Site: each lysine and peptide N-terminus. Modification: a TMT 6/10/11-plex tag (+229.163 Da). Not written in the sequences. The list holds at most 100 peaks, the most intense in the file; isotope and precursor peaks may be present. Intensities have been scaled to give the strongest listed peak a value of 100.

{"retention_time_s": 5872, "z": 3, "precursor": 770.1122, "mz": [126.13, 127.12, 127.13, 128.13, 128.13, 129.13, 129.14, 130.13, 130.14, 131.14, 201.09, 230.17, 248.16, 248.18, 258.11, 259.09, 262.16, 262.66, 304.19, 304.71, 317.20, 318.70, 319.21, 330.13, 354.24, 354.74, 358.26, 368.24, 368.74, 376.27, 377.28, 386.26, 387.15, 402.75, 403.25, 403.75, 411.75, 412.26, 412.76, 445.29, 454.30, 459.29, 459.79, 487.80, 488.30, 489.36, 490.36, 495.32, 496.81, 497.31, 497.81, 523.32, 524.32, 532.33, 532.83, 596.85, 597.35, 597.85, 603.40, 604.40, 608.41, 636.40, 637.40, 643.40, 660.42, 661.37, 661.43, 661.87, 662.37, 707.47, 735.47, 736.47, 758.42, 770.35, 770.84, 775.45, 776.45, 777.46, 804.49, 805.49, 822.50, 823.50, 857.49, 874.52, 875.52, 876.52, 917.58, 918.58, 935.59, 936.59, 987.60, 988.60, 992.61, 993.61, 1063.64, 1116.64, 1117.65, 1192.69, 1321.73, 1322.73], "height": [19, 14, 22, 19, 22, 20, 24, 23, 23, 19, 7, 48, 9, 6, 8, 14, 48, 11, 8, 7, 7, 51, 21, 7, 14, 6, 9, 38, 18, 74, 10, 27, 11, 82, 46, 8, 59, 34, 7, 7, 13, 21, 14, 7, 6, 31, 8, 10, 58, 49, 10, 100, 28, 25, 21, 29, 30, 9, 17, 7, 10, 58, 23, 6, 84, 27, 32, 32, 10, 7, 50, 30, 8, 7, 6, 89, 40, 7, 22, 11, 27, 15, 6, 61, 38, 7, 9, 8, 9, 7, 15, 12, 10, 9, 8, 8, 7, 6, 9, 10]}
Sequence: GVHLVSIGAEEIVDGNLK
Confidence: 99%
Elemental formula: C97[13C]8H176N24[15N]2O31
Calculated mass: 2307.3204 Da
Mass error: -2.4 ppm
Species: Drosophila melanogaster
Measured neutral mass: 2307.315 Da
Residues whose order the peaks leave open: G1-V2
Peak labels: reporter ion = 126.13, reporter ion = 127.12, reporter ion = 127.13, reporter ion = 128.13, reporter ion = 128.13, reporter ion = 129.13, reporter ion = 129.14, reporter ion = 130.13, reporter ion = 130.14, reporter ion = 131.14, int. AE = 201.09, intact tag = 230.17, int. GAE = 258.11, int. EE = 259.09, b3++ = 262.16, b3++ 13C = 262.66, b4++ = 318.70, b4++ 13C = 319.21, int. AEE = 330.13, a2 = 358.26, b5++ = 368.24, b5++ 13C = 368.74, y1 = 376.27, y1 13C = 377.28, b2 = 386.26, int. GAEE = 387.15, b6-H2O++ = 402.75, b6-H2O++ 13C = 403.25, b6-H2O++ 13C2 = 403.75, b6++ = 411.75, b6++ 13C = 412.26, b6++ 13C2 = 412.76, b7-H2O++ = 459.29, b7-H2O++ 13C = 459.79, b8-H2O++ = 487.80, b8-H2O++ 13C = 488.30, y2 = 489.36, y2 13C = 490.36, a3 = 495.32, b8++ = 496.81, b8++ 13C = 497.31, b8++ 13C2 = 497.81, b3 = 523.32, b3 13C = 524.32, b9++ = 532.33, b9++ 13C = 532.83, b10++ = 596.85, b10++ 13C = 597.35, b10++ 13C2 = 597.85, y3 = 603.40, y3 13C = 604.40, a4 = 608.41, b4 = 636.40, b4 13C = 637.40, y4-NH3 = 643.40, y4 = 660.42, b11++ = 661.37, y4 13C = 661.43, b11++ 13C = 661.87, b11++ 13C2 = 662.37, a5 = 707.47, b5 = 735.47, b5 13C = 736.47, y5-NH3 = 758.42, y5 = 775.45, y5 13C = 776.45, y5 13C2 = 777.46, b6-H2O = 804.49, b6-H2O 13C = 805.49, b6 = 822.50, b6 13C = 823.50, y6-NH3 = 857.49, y6 = 874.52, y6 13C = 875.52, y6 13C2 = 876.52, b7-H2O = 917.58, b7-H2O 13C = 918.58, b7 = 935.59, b7 13C = 936.59, y7 = 987.60, y7 13C = 988.60, b8 = 992.61, b8 13C = 993.61, b9 = 1063.64, y8 = 1116.64, y8 13C = 1117.65, b10 = 1192.69, b11 = 1321.73, b11 13C = 1322.73

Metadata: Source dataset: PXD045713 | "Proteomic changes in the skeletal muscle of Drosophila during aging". The material is from Drosophila melanogaster. Experimental condition: run type: fraction series; strain: w1118; material: thorax (skeletal muscle), male; mixed conditions: age 1 week and 8 weeks; fraction: 2. Protease: trypsin. Acquired on Orbitrap Fusion with HCD.